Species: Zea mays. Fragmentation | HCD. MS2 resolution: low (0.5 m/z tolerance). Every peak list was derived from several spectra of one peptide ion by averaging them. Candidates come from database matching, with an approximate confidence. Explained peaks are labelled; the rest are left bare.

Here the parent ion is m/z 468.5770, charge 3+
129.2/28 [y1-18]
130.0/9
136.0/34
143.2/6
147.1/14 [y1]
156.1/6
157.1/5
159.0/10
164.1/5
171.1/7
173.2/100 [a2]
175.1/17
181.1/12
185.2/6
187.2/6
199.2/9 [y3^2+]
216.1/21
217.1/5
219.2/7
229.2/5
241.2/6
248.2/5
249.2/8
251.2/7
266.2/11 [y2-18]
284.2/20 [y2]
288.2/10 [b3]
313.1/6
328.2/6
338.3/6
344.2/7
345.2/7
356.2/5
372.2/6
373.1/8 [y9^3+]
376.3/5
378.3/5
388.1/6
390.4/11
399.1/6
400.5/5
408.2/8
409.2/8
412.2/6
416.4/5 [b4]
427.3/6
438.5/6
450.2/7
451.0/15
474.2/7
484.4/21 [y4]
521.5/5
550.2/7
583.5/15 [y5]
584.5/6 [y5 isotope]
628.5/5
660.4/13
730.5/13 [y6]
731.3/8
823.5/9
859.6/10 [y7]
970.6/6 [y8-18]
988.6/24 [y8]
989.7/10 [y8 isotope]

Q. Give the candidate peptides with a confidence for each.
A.
1) SISQEEFVSLHK [98%]